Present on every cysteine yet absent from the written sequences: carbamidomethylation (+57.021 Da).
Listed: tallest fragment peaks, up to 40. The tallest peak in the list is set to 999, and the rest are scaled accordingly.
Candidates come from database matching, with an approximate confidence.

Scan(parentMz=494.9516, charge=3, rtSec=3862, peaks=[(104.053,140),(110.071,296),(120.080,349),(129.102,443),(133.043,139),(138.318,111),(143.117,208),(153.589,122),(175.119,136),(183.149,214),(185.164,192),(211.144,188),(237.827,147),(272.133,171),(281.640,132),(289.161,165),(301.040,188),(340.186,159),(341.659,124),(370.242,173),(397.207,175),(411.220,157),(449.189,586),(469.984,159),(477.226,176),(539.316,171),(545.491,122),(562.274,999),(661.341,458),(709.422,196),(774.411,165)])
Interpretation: GIKAPLELVLCNR (prob. 99%)
Molecular formula: C65H115N19O18S; Theoretical neutral mass: 1481.8388 Da; Error: -3.9 ppm; Explained intensity: 57%; Bond coverage: 7 of 12; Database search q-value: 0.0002; Source protein: C-methyltransferase (NITMOv2_3502, A0A0K2GGB2); Residues: 43-55; Taxon: Nitrospira moscoviensis; Measured neutral mass: 1481.833 Da
Peak identities: 133.043 C(cam) immonium, 143.117 a2, 175.119 y1, 183.149 int(PL-CO), 211.144 int(PL), 272.133 y2-NH3, 281.640 y4++, 289.161 y2, 340.186 int(PLE), 370.242 b4, 411.220 int(APLE), 449.189 y3, 562.274 y4, 661.341 y5, 709.422 b7

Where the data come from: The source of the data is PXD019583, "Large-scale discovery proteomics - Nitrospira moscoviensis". Material from Nitrospira moscoviensis was analysed. Sample conditions: run type: fraction series; strain: M-1; genome: NZ_CP011801.1; material: cells; medium: NOB mineral salts medium with nitrite; setting: membrane bioreactor, steady state; extract: soluble protein fraction, high pH reversed-phase fractionated; fraction: high pH fraction 7. Digest: trypsin. Note that the instrument was Q Exactive.